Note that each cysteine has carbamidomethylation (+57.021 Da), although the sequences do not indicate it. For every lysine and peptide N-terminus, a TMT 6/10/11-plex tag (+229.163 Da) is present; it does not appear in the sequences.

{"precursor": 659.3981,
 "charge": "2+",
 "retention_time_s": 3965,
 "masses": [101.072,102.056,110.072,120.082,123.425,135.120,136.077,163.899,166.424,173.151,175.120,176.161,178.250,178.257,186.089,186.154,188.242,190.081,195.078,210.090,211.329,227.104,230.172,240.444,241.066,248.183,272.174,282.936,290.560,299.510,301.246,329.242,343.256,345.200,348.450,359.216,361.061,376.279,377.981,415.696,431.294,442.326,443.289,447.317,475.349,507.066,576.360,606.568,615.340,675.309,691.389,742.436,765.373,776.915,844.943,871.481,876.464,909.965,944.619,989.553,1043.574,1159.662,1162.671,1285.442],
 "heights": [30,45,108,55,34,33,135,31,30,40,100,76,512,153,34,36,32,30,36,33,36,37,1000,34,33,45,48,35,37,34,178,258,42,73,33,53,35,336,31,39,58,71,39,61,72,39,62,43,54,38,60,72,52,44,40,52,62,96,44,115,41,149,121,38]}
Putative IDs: {"VIGQDEAK": "very strong, 99%"}
Modified residues: only the fixed ones
Elemental formula: C52[13C]8H102N12[15N]2O18
Calculated monoisotopic mass: 1316.7706 Da
Bond coverage: 6 of 7
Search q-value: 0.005
Protein's organism: Desulfitobacterium hafniense
Peptide ends: one end was not made by the enzyme
Order taken from the database: G3-Q4
Fragment matches:
m/z 101.072: immonium Q
m/z 102.056: immonium E
m/z 230.172: intact tag
m/z 301.246: a1
m/z 329.242: b1
m/z 376.279: y1
m/z 442.326: b2
m/z 447.317: y2
m/z 576.360: y3
m/z 691.389: y4
m/z 742.436: b5
m/z 871.481: b6
m/z 876.464: y6
m/z 989.553: y7

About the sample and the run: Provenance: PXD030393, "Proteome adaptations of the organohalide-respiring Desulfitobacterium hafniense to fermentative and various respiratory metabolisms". Sample from Desulfitobacterium hafniense DCB-2. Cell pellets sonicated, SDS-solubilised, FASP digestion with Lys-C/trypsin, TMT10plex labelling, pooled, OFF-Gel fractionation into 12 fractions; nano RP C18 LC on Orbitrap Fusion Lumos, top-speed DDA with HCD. The digesting enzyme was trypsin. Spectra from Orbitrap Fusion Lumos, fragmentation method HCD.